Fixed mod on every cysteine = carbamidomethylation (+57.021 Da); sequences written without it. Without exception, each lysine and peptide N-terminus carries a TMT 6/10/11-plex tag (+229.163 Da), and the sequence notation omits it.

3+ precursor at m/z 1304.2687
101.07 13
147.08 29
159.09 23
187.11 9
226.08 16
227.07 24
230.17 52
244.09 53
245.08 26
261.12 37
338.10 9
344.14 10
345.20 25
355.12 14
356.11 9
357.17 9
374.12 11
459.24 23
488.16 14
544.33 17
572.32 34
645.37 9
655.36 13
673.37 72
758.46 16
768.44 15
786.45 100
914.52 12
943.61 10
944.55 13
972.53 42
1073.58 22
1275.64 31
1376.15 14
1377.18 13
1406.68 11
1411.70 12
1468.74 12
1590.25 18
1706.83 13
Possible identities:
- DNLTLWTSDMQGDGEEQN(deam)KEALQDVEDENQ: weak
- DNLTLWTSDMQGDGEEQNKEALQDVEDENQ as its M+1 isotope: very weak
- DNLTLWTSDMQ(deam)GDGEEQNKEALQDVEDENQ: very weak
- DNLTLWTSDMQGDGEEQ(deam)NKEALQDVEDENQ: very weak
Marked peaks, assuming the first: imm(Q) 101.07, y1 147.08, imm(W) 159.09, int ED-H2O 227.07, intact tag 230.17, y2-NH3 244.09, int ED 245.08, y2 261.12, int DVE 344.14, b1 345.20, int EDE-H2O 356.11, int LQD 357.17, int EDE 374.12, b2 459.24, y4-NH3 488.16, a3 544.33, b3 572.32, a4 645.37, b4-H2O 655.36, b4 673.37, a5 758.46, b5-H2O 768.44, b5 786.45, b6 972.53, b7 1073.58, b9 1275.64, b20++ 1376.15, b10 1406.68

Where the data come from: The sample derives from Rattus norvegicus. Sample details: strain: INS-1E; material: cell lysate; medium: Krebs-Ringer bicarbonate HEPES buffer; extract: TiO2 phosphopeptide-enriched; multiplexed conditions: high glucose 16.7 mM and low glucose 2.5 mM at 5, 30 and 60 min. The protein sample was treated with trypsin for digestion. The data come from LTQ Orbitrap Elite.